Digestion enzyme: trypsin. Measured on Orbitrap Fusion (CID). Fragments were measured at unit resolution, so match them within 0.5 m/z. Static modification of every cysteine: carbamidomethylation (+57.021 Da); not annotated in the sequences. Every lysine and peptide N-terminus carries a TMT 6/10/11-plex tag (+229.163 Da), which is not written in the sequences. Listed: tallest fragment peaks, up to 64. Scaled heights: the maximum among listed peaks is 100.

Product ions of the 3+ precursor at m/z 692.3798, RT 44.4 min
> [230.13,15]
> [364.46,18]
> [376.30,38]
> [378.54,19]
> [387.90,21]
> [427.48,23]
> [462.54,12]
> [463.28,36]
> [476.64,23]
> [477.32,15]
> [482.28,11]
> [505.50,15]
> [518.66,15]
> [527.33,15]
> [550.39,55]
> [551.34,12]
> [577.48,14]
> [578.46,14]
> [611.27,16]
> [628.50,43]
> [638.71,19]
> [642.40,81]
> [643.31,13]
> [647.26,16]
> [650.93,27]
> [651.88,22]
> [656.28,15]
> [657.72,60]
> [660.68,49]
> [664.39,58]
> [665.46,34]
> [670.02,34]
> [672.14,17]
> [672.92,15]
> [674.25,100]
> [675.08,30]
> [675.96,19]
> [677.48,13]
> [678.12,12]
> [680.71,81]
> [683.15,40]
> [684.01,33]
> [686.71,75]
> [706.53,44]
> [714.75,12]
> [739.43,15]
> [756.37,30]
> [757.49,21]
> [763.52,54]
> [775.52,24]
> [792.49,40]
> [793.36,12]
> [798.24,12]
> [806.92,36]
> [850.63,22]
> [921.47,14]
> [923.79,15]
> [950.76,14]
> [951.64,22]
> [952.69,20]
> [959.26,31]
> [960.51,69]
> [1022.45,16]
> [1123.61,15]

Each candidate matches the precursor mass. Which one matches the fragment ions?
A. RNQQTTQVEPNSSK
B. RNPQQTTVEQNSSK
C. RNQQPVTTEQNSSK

The answer is C, RNQQPVTTEQNSSK. How many b and y ions match? 13 for A, 16 for B and 22 for C.

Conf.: 0.99
Identified fragments: 642.40 -> b9(2+), 686.71 -> prec-H2O(3+), 664.39 -> y4, 550.39 -> y3, 763.52 -> b11(2+), 660.68 -> y10(2+), 706.53 -> b10(2+), 628.50 -> b3, 792.49 -> y5, 376.30 -> y1, 463.28 -> y2, 806.92 -> b12(2+), 756.37 -> b4, 427.48 -> b5(2+), 850.63 -> b13(2+), 1022.45 -> y7, 739.43 -> b4-NH3, 527.33 -> b7(2+), 1123.61 -> y8, 921.47 -> y6, 793.36 -> y5+i, 551.34 -> y3+i, 482.28 -> b2-H2O